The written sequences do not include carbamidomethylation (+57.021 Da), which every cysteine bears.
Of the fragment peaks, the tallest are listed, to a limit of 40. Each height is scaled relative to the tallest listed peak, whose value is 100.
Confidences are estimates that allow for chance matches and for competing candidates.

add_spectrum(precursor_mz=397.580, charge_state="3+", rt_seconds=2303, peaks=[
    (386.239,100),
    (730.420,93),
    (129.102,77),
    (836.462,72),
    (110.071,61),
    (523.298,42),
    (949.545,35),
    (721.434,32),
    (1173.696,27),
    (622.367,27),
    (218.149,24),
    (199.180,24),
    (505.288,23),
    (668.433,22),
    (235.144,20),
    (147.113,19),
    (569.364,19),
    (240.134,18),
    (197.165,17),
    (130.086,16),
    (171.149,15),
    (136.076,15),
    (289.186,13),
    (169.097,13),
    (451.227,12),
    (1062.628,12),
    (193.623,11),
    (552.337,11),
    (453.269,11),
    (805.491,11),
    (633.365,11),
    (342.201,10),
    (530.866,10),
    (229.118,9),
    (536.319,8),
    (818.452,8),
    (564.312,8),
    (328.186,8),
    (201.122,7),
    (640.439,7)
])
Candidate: KLLDVVHPAAK
Reliability: 99%
Modifications: none | Chemical formula: C55H95N15O14 | Bond coverage: 10 of 10 | Measured neutral mass: 1189.718 Da
Peak annotations:
ion	m/z
y4	386.239
y1-H2O	129.102
y8	836.462
imm. H	110.071
y5	523.298
y9	949.545
y7	721.434
y6	622.367
y2	218.149
b6	668.433
y1	147.113
b5	569.364
internal PAA	240.134
y1-NH3	130.086
y3	289.186
internal PA	169.097
internal DVVH	451.227
y10	1062.628
y4 2+	193.623
b5-NH3	552.337
b4-NH3	453.269
b7	805.491
internal LLD	342.201
internal LD	229.118
y8-H2O	818.452
internal LDV	328.186
y2-NH3	201.122
a6	640.439

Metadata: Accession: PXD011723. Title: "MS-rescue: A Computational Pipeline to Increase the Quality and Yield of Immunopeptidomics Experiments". The sample under study is from Homo sapiens. These peptides were analyzed without prior protease digestion. Instrument | Orbitrap Fusion Lumos.